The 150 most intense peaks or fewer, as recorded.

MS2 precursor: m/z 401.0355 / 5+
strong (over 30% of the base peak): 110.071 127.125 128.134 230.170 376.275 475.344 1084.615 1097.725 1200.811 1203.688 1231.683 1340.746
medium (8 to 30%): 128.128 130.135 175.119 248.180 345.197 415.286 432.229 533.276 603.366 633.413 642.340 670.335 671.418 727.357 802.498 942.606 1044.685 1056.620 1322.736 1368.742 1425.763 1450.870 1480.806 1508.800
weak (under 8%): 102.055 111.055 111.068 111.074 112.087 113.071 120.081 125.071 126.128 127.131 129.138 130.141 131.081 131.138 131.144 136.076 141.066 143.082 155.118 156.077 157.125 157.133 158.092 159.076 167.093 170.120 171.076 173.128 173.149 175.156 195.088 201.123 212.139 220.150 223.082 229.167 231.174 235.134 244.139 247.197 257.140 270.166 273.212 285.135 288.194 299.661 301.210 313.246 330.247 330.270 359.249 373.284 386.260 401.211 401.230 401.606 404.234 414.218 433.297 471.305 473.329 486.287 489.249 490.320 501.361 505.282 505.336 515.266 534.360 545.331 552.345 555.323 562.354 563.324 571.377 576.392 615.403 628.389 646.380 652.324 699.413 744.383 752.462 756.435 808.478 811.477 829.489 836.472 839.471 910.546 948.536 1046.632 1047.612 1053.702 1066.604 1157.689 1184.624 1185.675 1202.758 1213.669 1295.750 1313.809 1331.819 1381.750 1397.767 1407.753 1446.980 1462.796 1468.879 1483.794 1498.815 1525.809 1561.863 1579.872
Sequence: [TMT6plex]-DSTHGK[TMT6plex]FHGTVK[TMT6plex] [confident, 99%]
Elemental formula: C81[13C]12H148N21[15N]3O24 | Calculated mass: 2000.1412 Da | Precursor error: -0.0 ppm | Intensity explained: 69% | Taxon: Homo sapiens | Measured neutral mass: 2000.141 Da | Cleavage: one end was not made by the enzyme | Residues the ladder does not order: none
Peak annotations:
376.275 y1
475.344 y2
576.392 y3
633.413 y4
1331.819 y8
1468.879 y9
345.197 b1
432.229 b2
533.276 b3
670.335 b4
727.357 b5
1084.615 b6
1231.683 b7
1368.742 b8
1425.763 b9
359.249 y1-NH3
615.403 y4-H2O
752.462 y5-H2O
1313.809 y8-H2O
1450.870 y9-H2O
414.218 b2-H2O
515.266 b3-H2O
652.324 b4-H2O
1066.604 b6-H2O
1213.669 b7-H2O
1407.753 b9-H2O
1508.800 b10-H2O
404.234 a2
505.282 a3
642.340 a4
1056.620 a6
1203.688 a7
1340.746 a8
1397.767 a9
131.081 GT-CO internal
141.066 GT-H2O internal
159.076 GT internal
167.093 HG-CO internal
173.128 TV-CO internal
195.088 HG internal
201.123 TV internal
257.140 FH-CO internal
285.135 FH internal
415.286 GK[TMT6plex] internal
505.336 K[TMT6plex]F internal
552.345 HGK[TMT6plex] internal
562.354 GK[TMT6plex]F internal
699.413 HGK[TMT6plex]F internal
110.071 imm(H)
120.081 imm(F)
230.170 intact tag
126.128 tag reporter
127.125 tag reporter
127.131 tag reporter
128.128 tag reporter
128.134 tag reporter
129.138 tag reporter
130.135 tag reporter
130.141 tag reporter
131.138 tag reporter
131.144 tag reporter
111.074 imm(H) isotope
231.174 intact tag isotope

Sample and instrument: Species sampled: Homo sapiens. Sample conditions: material: esophageal biopsy; multiplexed: Barrett's esophagus, paired adjacent normal and non-Barrett's control biopsies. Protein cleavage by trypsin. MS instrument: Q Exactive HF-X. Multiply charged fragments may be listed at their singly charged m/z, since the data were charge-deconvoluted.